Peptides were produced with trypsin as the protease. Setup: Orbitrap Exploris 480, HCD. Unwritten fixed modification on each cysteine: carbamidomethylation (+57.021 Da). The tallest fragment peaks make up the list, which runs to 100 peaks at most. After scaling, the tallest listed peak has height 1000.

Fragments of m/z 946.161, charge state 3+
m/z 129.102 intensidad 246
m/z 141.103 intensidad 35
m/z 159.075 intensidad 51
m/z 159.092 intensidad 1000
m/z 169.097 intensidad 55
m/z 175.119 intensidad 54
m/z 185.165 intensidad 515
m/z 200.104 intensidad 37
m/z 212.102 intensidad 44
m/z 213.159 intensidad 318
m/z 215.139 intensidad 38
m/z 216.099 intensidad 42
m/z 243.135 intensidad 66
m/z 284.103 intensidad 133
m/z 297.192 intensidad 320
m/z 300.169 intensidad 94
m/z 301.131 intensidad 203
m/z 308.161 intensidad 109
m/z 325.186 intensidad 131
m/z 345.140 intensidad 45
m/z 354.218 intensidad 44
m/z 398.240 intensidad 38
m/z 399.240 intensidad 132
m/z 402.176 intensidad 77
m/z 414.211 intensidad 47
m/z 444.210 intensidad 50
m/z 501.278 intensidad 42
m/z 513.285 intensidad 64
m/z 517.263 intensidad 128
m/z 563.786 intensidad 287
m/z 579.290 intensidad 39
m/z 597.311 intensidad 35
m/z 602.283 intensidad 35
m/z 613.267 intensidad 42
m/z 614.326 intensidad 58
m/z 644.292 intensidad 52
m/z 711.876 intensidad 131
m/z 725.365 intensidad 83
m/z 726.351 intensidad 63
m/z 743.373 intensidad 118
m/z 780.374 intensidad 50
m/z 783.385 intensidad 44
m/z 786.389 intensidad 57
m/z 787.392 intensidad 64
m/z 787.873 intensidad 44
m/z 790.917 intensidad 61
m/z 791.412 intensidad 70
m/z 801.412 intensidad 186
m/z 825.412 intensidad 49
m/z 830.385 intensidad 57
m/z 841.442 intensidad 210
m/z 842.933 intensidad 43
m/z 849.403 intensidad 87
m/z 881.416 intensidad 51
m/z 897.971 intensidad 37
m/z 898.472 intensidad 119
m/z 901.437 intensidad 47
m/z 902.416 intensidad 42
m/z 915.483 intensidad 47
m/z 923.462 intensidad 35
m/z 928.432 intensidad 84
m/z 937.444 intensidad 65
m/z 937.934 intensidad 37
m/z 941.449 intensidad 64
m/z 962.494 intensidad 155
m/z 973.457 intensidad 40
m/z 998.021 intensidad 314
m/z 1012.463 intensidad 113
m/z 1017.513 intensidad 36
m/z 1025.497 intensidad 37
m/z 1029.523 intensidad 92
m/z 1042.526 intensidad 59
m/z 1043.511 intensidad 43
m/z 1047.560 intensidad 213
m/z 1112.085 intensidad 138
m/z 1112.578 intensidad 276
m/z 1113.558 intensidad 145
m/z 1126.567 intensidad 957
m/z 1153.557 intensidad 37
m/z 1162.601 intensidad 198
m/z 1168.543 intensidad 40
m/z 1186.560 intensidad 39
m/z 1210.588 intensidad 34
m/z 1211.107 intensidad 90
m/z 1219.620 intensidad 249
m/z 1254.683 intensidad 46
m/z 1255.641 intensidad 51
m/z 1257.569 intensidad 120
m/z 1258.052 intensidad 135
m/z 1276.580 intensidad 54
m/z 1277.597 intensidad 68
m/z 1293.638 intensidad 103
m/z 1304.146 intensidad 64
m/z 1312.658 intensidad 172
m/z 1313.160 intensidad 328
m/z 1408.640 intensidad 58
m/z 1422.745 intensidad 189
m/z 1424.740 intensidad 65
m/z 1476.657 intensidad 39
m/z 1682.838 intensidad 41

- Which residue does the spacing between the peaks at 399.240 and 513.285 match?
  Gap of 114.045 observed, consistent with residue mass 114.043 for asparagine (N).

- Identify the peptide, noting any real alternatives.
  VLWNTEVAEITGTPAKPPMPQSVSGAR
Probability: 99%

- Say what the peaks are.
  imm(W) (159.092), y11 (1126.567), a2 (185.165), y25²⁺ iso1 (1313.160), int PAK (297.192), b2 (213.159), y20²⁺ (998.021), y11²⁺ (563.786), y22²⁺ iso1 (1112.578), y24²⁺ (1219.620), y21²⁺ (1047.560), y17²⁺ (841.442), int WN (301.131), y23²⁺ (1162.601), y14 (1422.745), y8 (801.412), y25²⁺ (1312.658), y19²⁺ (962.494), y22²⁺ (1112.085), b3 (399.240), y14²⁺ (711.876), b6 (743.373), int LW (300.169), y10 (1029.523), y24-NH3²⁺ (1211.107), b6-H2O (725.365), int WNT (402.176), y16²⁺ iso1 (791.412), int EI (243.135), y25-NH3²⁺ (1304.146), b4 (513.285), b6-NH3 (726.351), y16²⁺ (790.917), b9 (1042.526), b5 (614.326), int PA (169.097), y1 (175.119), int TG (159.075), int NTEV (444.210), b7-NH3 (825.412), int LWN (414.211), y12 (1254.683), int NTE (345.140), int NT (216.099), int IT (215.139), int TPAK (398.240), b9-NH3 (1025.497), y18²⁺ (897.971), b5-NH3 (597.311), int PA-CO (141.103)

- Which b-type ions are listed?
  b2, b3, b4, b5, b6 and b9.